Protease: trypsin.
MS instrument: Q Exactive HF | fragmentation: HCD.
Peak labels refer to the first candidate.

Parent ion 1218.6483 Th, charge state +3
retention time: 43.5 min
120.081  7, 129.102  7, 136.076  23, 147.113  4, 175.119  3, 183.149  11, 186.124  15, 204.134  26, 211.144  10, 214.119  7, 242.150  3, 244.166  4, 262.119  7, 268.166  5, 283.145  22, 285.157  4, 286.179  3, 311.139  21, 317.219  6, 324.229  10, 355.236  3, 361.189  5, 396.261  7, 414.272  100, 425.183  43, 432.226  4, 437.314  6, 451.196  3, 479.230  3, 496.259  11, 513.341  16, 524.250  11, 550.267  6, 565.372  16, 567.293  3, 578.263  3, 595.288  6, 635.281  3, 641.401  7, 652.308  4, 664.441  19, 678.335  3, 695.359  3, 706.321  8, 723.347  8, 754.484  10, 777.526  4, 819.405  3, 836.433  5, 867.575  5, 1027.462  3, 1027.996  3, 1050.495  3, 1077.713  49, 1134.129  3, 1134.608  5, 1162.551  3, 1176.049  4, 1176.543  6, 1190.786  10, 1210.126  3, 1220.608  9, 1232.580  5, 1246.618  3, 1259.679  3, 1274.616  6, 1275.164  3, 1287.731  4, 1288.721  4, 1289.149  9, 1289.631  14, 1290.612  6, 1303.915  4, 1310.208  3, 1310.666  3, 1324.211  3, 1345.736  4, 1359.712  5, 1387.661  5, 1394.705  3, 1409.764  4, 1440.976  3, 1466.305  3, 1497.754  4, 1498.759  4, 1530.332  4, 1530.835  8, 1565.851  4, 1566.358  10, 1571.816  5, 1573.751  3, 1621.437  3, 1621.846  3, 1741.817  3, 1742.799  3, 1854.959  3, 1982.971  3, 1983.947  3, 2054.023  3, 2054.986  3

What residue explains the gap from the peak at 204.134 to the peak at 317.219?
Peak-to-peak difference 113.085; matches leucine or isoleucine (L/I), residue mass 113.084.

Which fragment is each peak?
- 414.272: y_4
- 1077.713: y_10
- 425.183: b_3
- 204.134: y_2
- 136.076: imm(Y)
- 283.145: a_2
- 311.139: b_2
- 664.441: internal PIILQV
- 565.372: internal PIILQ
- 513.341: y_5
- 186.124: y_2-H2O
- 496.259: a_4
- 524.250: b_4
- 183.149: internal IP-CO
- 211.144: internal IP
- 1190.786: y_11
- 754.484: y_7
- 324.229: internal LIP
- 1566.358: y_30^2 13C
- 1530.835: y_29^2 13C
- 723.347: b_7
- 706.321: b_7-NH3
- 214.119: internal NV
- 129.102: y_1-H2O
- 120.081: imm(F)
- 396.261: y_4-H2O
- 262.119: internal FN
- 641.401: y_6
- 595.288: b_5
- 437.314: internal LIPI
- 317.219: y_3
- 1176.543: b_22^2 13C
- 1232.580: b_23^2
- 268.166: internal PLG
- 867.575: y_8
- 1387.661: b_13
- 361.189: internal FNV
- 836.433: b_8
- 1287.731: y_24^2
- 285.157: internal NVA
- 1565.851: y_30^2
- 652.308: b_6
- 147.113: y_1
- 1530.332: y_29^2
- 1498.759: b_28-NH3^2
- 432.226: internal FNVA
- 1409.764: y_26^2
- 1176.049: b_22^2
- 578.263: b_5-NH3
- 355.236: internal ILQ
- 242.150: internal LQ
- 1466.305: y_27^2
- 567.293: a_5
- 819.405: b_8-NH3
- 635.281: b_6-NH3

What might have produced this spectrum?
YFNVAGAIEDGHIGEAHTTETHLIPIILQVPLGK
Confidence: 99%
Not ruled out: none